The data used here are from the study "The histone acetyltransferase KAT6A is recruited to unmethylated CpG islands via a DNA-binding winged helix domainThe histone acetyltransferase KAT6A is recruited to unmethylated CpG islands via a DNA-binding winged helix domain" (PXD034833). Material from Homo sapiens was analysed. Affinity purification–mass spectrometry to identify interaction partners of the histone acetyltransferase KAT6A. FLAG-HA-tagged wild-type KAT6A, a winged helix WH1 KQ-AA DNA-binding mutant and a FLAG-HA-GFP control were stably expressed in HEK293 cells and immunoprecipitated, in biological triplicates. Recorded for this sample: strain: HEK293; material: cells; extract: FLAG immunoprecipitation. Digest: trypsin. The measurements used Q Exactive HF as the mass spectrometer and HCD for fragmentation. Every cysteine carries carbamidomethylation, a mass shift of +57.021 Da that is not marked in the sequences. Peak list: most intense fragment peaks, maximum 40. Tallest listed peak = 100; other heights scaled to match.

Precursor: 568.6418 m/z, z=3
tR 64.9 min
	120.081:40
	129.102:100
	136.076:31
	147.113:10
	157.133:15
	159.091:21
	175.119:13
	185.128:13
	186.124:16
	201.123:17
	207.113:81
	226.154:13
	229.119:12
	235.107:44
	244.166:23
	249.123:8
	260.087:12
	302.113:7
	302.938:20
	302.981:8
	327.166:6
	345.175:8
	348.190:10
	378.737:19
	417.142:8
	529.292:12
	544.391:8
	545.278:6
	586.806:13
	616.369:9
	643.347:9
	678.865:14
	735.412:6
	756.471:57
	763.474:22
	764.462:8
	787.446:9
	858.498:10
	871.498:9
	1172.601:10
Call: SFLALDWDPDLKKR 99%
Elemental formula: C79H122N20O22 | Monoisotopic mass: 1702.9043 Da | Backbone bonds with an ion: 9 of 13 | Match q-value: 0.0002 | Protein match: Ubiquitin carboxyl-terminal hydrolase 15 (USP15, Q9Y4E8) | Protein's organism: Homo sapiens | Neutral mass: 1702.904 Da | Residues whose order the peaks leave open: S1-F2, P9-D10, L11-K13
Marked peaks: immonium F = 120.081; int. LA-CO = 157.133; immonium W = 159.091; y1 = 175.119; int. LA = 185.128; int. LD-CO = 201.123; a2 = 207.113; int. LD = 229.119; b2 = 235.107; int. DW = 302.113; b3 = 348.190; y6++ = 378.737; int. DWD = 417.142; y8++ = 529.292; y4 = 544.391; y9++ = 586.806; y10++ = 643.347; y11++ = 678.865; y12++ = 735.412; y6 = 756.471; y7 = 871.498; y9 = 1172.601